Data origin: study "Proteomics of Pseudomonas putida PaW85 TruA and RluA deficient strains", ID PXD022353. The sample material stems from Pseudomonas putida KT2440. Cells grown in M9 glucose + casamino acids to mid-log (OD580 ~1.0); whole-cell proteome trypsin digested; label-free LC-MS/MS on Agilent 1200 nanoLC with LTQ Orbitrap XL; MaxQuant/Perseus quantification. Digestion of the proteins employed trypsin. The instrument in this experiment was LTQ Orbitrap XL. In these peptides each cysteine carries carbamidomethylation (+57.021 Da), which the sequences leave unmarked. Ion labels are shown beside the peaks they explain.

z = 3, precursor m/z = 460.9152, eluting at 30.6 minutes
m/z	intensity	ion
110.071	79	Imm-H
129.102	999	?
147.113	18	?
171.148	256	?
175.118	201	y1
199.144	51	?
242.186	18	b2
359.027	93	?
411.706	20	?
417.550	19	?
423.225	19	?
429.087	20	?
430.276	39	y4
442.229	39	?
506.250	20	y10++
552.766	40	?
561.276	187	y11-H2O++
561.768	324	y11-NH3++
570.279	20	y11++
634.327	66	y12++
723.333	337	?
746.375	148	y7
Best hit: LKQAGHSNDALAR 99%
Chemical formula: C57H97N21O19; Calculated monoisotopic mass: 1379.7270 Da; Error: -2.3 ppm; Source protein: Phosphoenolpyruvate carboxylase (ppc, Q88MR4); Location: 111-123